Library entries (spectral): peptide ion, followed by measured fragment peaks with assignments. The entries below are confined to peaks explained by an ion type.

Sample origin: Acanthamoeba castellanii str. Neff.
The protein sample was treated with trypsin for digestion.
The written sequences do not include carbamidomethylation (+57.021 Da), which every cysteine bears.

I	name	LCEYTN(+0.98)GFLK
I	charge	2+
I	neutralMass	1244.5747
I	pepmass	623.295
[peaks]
120.081, 42 <F immonium>
129.102, 34 <y1-H2O>
130.086, 17 <y1-NH3>
133.043, 18 <C(cam) immonium>
136.075, 13 <Y immonium>
147.113, 42 <y1>
246.127, 15 <a2>
260.196, 26 <y2>
262.085, 19 <internal CE-CO>
274.122, 40 <b2>
290.081, 36 <internal CE>
320.125, 36 <internal N(+0.98)GF>
403.160, 19 <b3>
407.269, 20 <y3>
464.287, 64 <y4>
579.314, 100 <y5>
680.357, 70 <y6>
843.424, 83 <y7>
954.459, 23 <y8-H2O>
972.458, 27 <y8>
Confidence in the match: 99%

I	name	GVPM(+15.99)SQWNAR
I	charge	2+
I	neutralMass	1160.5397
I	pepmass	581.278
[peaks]
129.103, 15 <a2>
175.119, 3 <y1>
245.096, 13 <internal PM(+15.99)>
546.282, 17 <y4>
674.340, 9 <y5>
761.368, 100 <y6>
844.407, 49 <y7-CH4SO>
908.392, 8 <y7>
941.465, 38 <y8-CH4SO>
1005.456, 36 <y8>
Confidence in the match: 99%

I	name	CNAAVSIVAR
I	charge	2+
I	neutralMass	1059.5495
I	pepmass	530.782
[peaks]
133.043, 24 <a1>
158.092, 4 <y1-NH3>
175.119, 23 <y1>
187.108, 5 <internal VS>
229.130, 4 <y2-NH3>
258.054, 19 <b2-NH3>
275.081, 41 <b2>
329.092, 19 <b3-NH3>
345.224, 5 <y3>
346.119, 32 <b3>
458.307, 7 <y4>
545.340, 92 <y5>
644.407, 88 <y6>
715.444, 84 <y7>
786.482, 100 <y8>
Confidence in the match: 99%